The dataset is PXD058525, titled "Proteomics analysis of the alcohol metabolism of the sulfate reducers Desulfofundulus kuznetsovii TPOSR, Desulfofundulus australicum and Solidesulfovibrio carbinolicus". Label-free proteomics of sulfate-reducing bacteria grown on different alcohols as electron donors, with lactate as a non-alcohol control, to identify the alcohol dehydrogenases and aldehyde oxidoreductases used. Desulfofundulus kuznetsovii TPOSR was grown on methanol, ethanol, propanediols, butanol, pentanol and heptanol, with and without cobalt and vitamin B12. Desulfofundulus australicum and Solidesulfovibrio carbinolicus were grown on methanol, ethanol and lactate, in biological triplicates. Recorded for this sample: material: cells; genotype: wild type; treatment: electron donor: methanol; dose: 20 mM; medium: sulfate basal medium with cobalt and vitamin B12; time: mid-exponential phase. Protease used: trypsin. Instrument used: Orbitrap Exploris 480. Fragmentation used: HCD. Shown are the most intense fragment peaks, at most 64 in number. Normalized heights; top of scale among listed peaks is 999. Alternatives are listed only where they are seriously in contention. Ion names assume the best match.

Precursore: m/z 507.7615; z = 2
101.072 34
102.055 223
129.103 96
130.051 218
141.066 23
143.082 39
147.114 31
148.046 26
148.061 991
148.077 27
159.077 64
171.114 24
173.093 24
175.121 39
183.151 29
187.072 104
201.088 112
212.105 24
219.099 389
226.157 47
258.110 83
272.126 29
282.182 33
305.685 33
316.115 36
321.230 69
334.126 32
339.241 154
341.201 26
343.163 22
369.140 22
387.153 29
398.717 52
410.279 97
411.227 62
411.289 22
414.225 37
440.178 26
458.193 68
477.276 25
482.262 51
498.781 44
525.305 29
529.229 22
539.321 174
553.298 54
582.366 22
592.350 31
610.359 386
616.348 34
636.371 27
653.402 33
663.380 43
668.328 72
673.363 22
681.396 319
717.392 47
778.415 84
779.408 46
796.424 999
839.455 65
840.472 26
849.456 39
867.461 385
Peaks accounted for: y1 +E (148.061), y2 +A (219.099), y3 +D (334.126), b2 +KP (226.157), b3 +I (339.241), b4 +A (410.279), b5 +E (539.321), b6 +A (610.359), b6++ (305.685), b7 +A (681.396), b7++ (341.201), b8 +D (796.424), b8++ (398.717), b9 +A (867.461), y1-H2O (130.051), y2-H2O (201.088), y3-H2O (316.115), y4-H2O (387.153), y5-H2O (458.193), b3-H2O (321.230), b6-H2O (592.350), b7-H2O (663.380), b8-H2O (778.415), b9-H2O (849.456), a6 (582.366), a7 (653.402), internal-AA (143.082), internal-AD-CO (159.077), internal-AD (187.072), internal-AAD (258.110), internal-AEA (272.126), internal-PIA (282.182), internal-AEAA (343.163), internal-PIAE (411.227), internal-PIAEA (482.262), internal-PIAEAA (553.298), Imm-E (102.055)
Peptide: KPIAEAADAE
Reliability: confident
Other contenders: none
Chemical formula: C43H71N11O17
Monoisotopic mass: 1013.5029 Da
Intensity explained: 86%
Cleavages seen: 8 of 9
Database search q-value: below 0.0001
From protein: ATP-dependent Clp protease ATP-binding subunit ClpA (clpA, A0A4P6HKV8)
Position in protein: 753-762
Precursor neutral mass: 1013.508 Da